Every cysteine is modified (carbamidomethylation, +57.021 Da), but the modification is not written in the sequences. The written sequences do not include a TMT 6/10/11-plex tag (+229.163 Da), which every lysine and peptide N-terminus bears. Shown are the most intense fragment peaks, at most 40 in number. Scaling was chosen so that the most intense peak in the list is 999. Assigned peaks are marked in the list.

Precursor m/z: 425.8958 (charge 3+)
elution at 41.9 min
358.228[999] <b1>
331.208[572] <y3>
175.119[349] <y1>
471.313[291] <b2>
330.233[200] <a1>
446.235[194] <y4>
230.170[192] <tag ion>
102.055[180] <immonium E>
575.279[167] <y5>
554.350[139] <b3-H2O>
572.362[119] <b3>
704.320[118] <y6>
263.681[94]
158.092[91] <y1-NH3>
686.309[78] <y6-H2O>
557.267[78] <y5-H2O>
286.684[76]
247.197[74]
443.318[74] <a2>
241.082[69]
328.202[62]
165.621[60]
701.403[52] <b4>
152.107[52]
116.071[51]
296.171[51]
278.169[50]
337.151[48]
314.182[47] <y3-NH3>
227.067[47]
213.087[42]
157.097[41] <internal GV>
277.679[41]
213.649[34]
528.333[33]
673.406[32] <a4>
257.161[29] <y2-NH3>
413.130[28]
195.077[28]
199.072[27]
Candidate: QLTEEDGVR, probability 0.99
Mods: only the fixed ones; Formula: C50[13C]4H91N14[15N]O20; Calculated monoisotopic mass: 1274.6669 Da; Precursor error: -1.1 ppm; Backbone bonds with an ion: 7 of 8; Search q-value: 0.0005; Protein's organism: Mus musculus; Precursor neutral mass: 1274.666 Da; Residues the ladder does not order: G7-V8

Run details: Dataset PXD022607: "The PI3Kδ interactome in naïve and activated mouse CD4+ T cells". Sample source (organism): Mus musculus. Sample details: material: CD4+ T cell blasts; extract: streptavidin affinity purification; mixed: p110δ-AviTag vs control pull-down, unstimulated vs TCR-stimulated. Proteins were cut into peptides with trypsin. Run on Q Exactive Plus, fragmented with HCD.